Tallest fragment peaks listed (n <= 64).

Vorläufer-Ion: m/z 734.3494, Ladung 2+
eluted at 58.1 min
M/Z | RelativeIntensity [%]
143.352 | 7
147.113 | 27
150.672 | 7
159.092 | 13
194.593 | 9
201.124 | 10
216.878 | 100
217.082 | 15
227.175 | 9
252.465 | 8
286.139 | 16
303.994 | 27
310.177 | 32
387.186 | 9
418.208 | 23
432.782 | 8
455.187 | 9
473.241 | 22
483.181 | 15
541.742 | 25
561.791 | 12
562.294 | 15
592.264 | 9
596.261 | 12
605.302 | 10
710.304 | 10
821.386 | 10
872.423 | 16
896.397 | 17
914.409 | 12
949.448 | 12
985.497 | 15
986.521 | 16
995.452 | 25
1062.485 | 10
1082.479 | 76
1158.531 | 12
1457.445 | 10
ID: SEEHLNWVYYK, probability 99%
Cleavages seen: 9 of 10
Protein: Retinoschisin 1b isoform X1 (rs1b, A0AC58IJJ7)
Position in protein: 183-193
Observed mass: 1466.684 Da
Fragment ions:
mz,ion
147.113,y1
310.177,y2
473.241,y3
872.423,y6
985.497,y7
561.791,y8++
217.082,b2
483.181,b4
596.261,b5
710.304,b6
896.397,b7
995.452,b8
1158.531,b9
455.187,a4
159.092,immonium W
562.294,y8++ isotope

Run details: Organism(s): Danio rerio. Recorded for this sample: material: photoreceptor outer segments (retina); genotype: bbs1 knockout; time: adult, 5 months; extract: sucrose gradient enriched outer segments. The protease here was trypsin. MS2 spectra: HCD, acquired on Q Exactive HF.